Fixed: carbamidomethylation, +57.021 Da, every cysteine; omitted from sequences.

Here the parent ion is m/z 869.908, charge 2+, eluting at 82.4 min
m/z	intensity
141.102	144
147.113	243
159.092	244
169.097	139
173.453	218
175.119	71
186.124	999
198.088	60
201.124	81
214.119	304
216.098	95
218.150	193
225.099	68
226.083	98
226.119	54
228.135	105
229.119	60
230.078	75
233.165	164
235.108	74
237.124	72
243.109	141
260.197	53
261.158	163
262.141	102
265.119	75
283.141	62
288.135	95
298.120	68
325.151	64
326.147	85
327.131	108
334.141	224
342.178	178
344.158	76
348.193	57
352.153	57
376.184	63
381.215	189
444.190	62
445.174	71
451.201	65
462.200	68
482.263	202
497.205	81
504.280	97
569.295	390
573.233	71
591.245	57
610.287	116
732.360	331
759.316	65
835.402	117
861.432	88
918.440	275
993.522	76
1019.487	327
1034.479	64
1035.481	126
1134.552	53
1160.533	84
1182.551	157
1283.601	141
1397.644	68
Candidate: NVQNTYTWYSTYAK, very high, 99%
PTMs: none
Formula: C80H111N19O25
Calculated monoisotopic mass: 1737.7999 Da
Explained intensity: 65%
Bond coverage: 12 of 13
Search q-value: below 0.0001
Source protein: Autotransporter beta-domain protein (HMPREF0397_1159, D5RD74)
Residues: 472-485
Observed mass: 1737.801 Da
Residues the ladder does not order: N1-V2
Fragment assignments: y1 at 147.11 | imm. W at 159.09 | a2 at 186.12 | internal NT-H2O at 198.09 | y2-NH3 at 201.12 | b2 at 214.12 | internal NT at 216.10 | y2 at 218.15 | internal VQ at 228.14 | internal YA at 235.11 | internal TY-CO at 237.12 | internal QN at 243.11 | internal TY at 265.12 | internal TW at 288.14 | b3-NH3 at 325.15 | internal QNT-H2O at 326.15 | internal YST-H2O at 334.14 | b3 at 342.18 | internal QNT at 344.16 | internal YST at 352.15 | y3 at 381.22 | internal YTW at 451.20 | y4 at 482.26 | y5 at 569.30 | y6 at 732.36 | y7 at 918.44 | y8 at 1019.49 | y9 at 1182.55 | y10 at 1283.60 | y11 at 1397.64

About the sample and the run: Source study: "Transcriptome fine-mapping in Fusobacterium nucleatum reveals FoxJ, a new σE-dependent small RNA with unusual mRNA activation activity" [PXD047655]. The sample was taken from Fusobacterium nucleatum subsp. nucleatum ATCC 23726. Gel band excision with in-gel trypsin digestion, or reduction/alkylation, acetone precipitation, Lys-C/trypsin digestion of total protein; nanoLC-MS/MS on Orbitrap Fusion ETD with EASY-nLC 1000; MaxQuant label-free quantification. Sample details: strain: ATCC 23726; material: cells; genome: NZ_CP028109.1. The digesting enzyme was trypsin. Acquisition details: instrument Orbitrap Fusion, fragmentation HCD.